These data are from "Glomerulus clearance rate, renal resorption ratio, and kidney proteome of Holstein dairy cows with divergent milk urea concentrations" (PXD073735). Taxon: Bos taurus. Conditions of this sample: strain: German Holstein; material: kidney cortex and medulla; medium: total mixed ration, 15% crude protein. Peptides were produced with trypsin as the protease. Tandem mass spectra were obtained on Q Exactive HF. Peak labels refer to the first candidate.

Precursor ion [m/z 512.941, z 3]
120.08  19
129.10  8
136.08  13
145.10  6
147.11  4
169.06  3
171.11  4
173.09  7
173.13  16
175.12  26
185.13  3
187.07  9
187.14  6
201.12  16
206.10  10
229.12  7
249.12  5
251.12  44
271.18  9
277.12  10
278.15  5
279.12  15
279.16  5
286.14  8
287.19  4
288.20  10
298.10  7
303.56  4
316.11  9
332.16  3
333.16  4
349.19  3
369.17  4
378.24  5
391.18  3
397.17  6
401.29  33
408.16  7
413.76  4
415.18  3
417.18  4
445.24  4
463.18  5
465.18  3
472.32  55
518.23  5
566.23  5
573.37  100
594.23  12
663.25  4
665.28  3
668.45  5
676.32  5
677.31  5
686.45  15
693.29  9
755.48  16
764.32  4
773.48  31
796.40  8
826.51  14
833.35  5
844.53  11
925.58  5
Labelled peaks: 175.12: y1, 288.20: y2, 401.29: y3, 472.32: y4, 573.37: y5, 287.19: y5++, 686.45: y6, 773.48: y7, 844.53: y8, 279.12: b2, 408.16: b3, 465.18: b4, 594.23: b5, 693.29: b6, 764.32: b7, 271.18: y2-NH3, 668.45: y6-H2O, 755.48: y7-H2O, 378.24: y7-H2O++, 826.51: y8-H2O, 413.76: y8-H2O++, 925.58: y9-H2O, 833.35: b8-H2O, 251.12: a2, 566.23: a5, 145.10: internal TA-CO, 169.06: internal EG-H2O, 171.11: internal VA, 173.09: internal TA, 173.13: internal SL-CO, 185.13: internal AI, 187.07: internal EG, 201.12: internal SL, 229.12: internal EV, 249.12: internal FE-CO, 277.12: internal FE, 286.14: internal GEV, 298.10: internal EGE-H2O, 316.11: internal EGE, 415.18: internal EGEV, 463.18: internal FEGE, 120.08: F immonium
First choice: MFEGEVASLTAILR
Reliability: very strong, 99%
Calculated mass: 1535.8018 Da
Share of listed intensity explained: 83%
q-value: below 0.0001
From protein: protein-ribulosamine 3-kinase (FN3KRP, Q0P592)
Stretches of unproven order: M1-F2